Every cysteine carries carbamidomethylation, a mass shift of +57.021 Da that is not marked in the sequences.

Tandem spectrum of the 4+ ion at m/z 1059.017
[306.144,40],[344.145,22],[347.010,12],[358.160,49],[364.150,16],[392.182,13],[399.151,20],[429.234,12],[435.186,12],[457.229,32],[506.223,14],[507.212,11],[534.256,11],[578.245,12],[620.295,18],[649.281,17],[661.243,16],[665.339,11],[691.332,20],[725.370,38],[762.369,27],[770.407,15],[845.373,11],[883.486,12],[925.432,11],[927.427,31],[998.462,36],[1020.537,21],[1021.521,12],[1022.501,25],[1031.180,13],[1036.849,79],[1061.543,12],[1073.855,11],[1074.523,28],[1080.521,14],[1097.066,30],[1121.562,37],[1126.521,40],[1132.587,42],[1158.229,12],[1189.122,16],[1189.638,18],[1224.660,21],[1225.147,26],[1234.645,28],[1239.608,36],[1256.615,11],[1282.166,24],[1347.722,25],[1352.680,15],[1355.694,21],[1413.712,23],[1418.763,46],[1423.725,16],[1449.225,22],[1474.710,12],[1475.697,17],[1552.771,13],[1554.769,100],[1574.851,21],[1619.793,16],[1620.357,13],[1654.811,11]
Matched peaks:
y29^2+	1554.769
y29^3+	1036.849
b3	358.160
y21^2+	1132.587
y10	1126.521
int(YAA)	306.144
y6	725.370
y11	1239.608
y9	998.462
b4	457.229
y8	927.427
y20^2+	1097.066
b7	762.369
y24^2+	1282.166
int(DEV)	344.145
y23^2+	1224.660
y25^2+	1355.694
int(PDAD)	399.151
b6	691.332
b5	620.295
y22^2+	1189.122
y13	1423.725
int(YAE)	364.150
int(PDADFD)	661.243
y12	1352.680
y14	1552.771
int(EVY)	392.182
a4	429.234
y19^2+	1061.543
int(AYAE)	435.186
y31^2+	1654.811
b8	925.432
int(DEVY)	507.212
Best hit: LDEVYAAYAEPDADFDALAAEQAKLEAILQASDGHNLER
ID confidence: very strong, 99%
Mods: none
Formula: C185H282N48O66
Monoisotopic mass: 4232.0186 Da
Matched intensity: 61%
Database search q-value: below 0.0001
Protein match: Energy-dependent translational throttle protein EttA (ettA, Q9HVJ1)
Organism: Pseudomonas aeruginosa
Residues the ladder does not order: L1-E3, A9-E10, P11-D14, E21-L25, S32-D33, G34-R39
Likely interfering peptide: ITEQAGVALIVDEIQSGFAR (2+), giving y6 665.339, b8 770.407, b9 883.486, y10 1121.562, y11 1234.645, y12 1347.722, y13 1418.763, y15 1574.851

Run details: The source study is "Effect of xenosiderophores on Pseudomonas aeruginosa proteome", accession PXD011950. organism=Pseudomonas aeruginosa PAO1. Sample conditions: strain: PAO1; material: cell lysate; medium: iron-starvation medium. Proteolysis was carried out with trypsin. MS used: Q Exactive.